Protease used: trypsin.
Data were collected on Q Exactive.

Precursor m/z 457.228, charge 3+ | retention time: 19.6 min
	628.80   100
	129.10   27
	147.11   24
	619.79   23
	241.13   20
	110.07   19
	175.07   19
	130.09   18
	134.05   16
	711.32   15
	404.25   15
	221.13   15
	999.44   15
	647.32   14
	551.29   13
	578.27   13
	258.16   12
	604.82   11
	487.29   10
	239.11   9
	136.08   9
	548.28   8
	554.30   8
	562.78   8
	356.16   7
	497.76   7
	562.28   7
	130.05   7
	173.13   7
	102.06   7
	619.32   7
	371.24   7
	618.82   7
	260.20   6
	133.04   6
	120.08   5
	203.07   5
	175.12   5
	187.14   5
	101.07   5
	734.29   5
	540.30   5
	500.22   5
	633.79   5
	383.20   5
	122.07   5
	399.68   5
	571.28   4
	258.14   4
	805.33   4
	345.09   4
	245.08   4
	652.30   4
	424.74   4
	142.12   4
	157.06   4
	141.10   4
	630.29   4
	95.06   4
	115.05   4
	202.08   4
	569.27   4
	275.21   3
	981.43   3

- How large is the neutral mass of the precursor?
  1368.662 Da, calculated as (m/z − 1.00728) × 3.

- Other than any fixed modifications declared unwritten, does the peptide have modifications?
  Modifications to report: none.

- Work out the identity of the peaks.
  y1 = 134.05, y6 = 734.29, y7 = 805.33, y9 = 999.44, y9++ = 500.22, y10++ = 578.27, y11++ = 628.80, b3 = 371.24, b10++ = 554.30, b11++ = 618.82, y2-H2O = 245.08, y9-H2O = 981.43, y10-H2O++ = 569.27, y11-H2O++ = 619.79, a2 = 187.14, immonium E = 102.06, b11++ isotope = 619.32

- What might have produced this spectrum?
  ITRPPAGREEED (confidence 0.99)

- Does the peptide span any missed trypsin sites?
  1 missed: after R8.